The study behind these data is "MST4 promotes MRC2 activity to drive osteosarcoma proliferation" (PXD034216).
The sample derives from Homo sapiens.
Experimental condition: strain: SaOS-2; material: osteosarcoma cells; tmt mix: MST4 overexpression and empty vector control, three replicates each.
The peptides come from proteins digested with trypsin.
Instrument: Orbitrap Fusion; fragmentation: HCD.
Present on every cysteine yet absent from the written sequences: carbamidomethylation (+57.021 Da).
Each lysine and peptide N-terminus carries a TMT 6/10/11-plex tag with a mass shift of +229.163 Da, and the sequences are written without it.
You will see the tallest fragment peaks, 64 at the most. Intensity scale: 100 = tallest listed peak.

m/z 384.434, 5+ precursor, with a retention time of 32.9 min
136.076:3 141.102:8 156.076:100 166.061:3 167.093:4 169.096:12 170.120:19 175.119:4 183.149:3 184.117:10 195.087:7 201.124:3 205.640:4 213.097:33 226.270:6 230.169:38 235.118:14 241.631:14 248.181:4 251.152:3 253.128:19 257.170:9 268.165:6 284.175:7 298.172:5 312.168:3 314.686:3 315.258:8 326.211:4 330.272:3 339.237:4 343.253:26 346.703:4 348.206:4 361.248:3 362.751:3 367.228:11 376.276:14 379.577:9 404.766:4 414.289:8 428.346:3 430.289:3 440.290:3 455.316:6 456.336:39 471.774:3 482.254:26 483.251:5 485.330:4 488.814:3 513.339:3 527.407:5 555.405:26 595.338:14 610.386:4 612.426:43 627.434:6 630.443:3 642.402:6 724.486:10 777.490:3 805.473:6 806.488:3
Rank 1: HDLPLHPAVVKPH
ID confidence: very strong, 99%
Intensity explained: 45%; Cleavages seen: 10 of 12; Protein match: Probable ATP-dependent RNA helicase DDX56 (DDX56, Q9NY93); Taxon: Homo sapiens; Measured neutral mass: 1917.134 Da; Residues whose order the peaks leave open: P7-A8
Explained peaks: y1 (156.076) | y2 (253.128) | y3 (610.386) | y5++ (404.766) | y7++ (488.814) | y7+++ (326.211) | b1 (367.228) | b1++ (184.117) | b2 (482.254) | b2++ (241.631) | b3 (595.338) | b3++ (298.172) | b4++ (346.703) | b5 (805.473) | b6++ (471.774) | y2-H2O (235.118) | a1 (339.237) | int. PAV (268.165) | int. AVVK (627.434) | int. PAVVK (724.486) | intact tag (230.169)